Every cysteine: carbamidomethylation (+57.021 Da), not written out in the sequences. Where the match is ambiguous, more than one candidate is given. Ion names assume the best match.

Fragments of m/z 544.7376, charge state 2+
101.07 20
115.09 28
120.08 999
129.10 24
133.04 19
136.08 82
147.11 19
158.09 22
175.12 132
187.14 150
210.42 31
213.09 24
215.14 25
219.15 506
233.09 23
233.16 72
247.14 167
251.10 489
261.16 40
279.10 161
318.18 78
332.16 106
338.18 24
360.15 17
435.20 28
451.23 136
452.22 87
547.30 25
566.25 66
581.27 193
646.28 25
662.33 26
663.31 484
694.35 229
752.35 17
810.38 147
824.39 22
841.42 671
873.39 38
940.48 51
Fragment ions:
120.08	imm. F
251.10	a2
663.31	y5
279.10	b2
810.38	y6
451.23	y3
175.12	y1
332.16	y5^2+
136.08	imm. Y
566.25	y4
646.28	y5-17
213.09	internal-PD
158.09	y1-17
360.15	internal-FPD
Suggested sequence: DYFPDFER
Confidence: confident, 99%
Formula: C51H65N11O16
Theoretical neutral mass: 1087.4611 Da
Explained intensity: 53%
Backbone bonds with an ion: 5 of 7
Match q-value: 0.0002
Protein match: Guanine nucleotide-binding protein G(s) subunit alpha (LOC116292545, A0A6P8HSU1)
Precursor neutral mass: 1087.461 Da
Residues whose order the peaks leave open: D1-Y2, F6-E7
Probably co-isolated: FVFLENYR/2 at m/z 544.28, with b2 247.14, y2 338.18, y3 452.22, y4 581.27, y5 694.35, y6 841.42, y7 940.48

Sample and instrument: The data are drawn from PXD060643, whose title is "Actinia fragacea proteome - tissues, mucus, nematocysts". This sample is of Actinia fragacea origin. The sample was digested using trypsin. Instrument of acquisition: Q Exactive HF.